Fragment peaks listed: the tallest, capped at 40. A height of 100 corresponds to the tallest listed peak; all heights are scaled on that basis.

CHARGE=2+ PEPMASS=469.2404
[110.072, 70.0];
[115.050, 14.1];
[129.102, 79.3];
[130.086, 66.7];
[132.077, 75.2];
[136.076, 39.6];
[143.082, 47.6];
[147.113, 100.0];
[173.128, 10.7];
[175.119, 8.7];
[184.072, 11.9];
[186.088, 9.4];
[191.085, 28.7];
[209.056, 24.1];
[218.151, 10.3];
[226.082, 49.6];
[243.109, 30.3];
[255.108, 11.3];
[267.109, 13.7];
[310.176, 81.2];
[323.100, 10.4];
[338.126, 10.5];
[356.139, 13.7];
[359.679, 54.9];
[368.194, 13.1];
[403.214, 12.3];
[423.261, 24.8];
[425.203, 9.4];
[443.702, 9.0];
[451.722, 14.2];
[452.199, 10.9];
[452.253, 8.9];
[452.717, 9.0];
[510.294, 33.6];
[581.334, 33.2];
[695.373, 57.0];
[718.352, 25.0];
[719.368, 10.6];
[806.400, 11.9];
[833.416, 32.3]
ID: NQNASLYK
Match probability: 99%
Mods: none
Chemical formula: C40H64N12O14
Calculated monoisotopic mass: 936.4665 Da
Mass error: -0.3 ppm
Matched intensity: 53%
Species: Homo sapiens
Fragment ions: 147.113 [y1], 310.176 [y2], 129.102 [y1-18], 130.086 [y1-17], 695.373 [y6], 226.082 [b2-17], 136.076 [immonium Y], 510.294 [y4], 581.334 [y5], 243.109 [b2], 423.261 [y3], 403.214 [y7-18(2+)], 806.400 [y7-17], 186.088 [internal NA]

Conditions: The sample is from Homo sapiens. The sample: material: ejaculated spermatozoa. The proteins had been digested by trypsin. Dissociation method: HCD.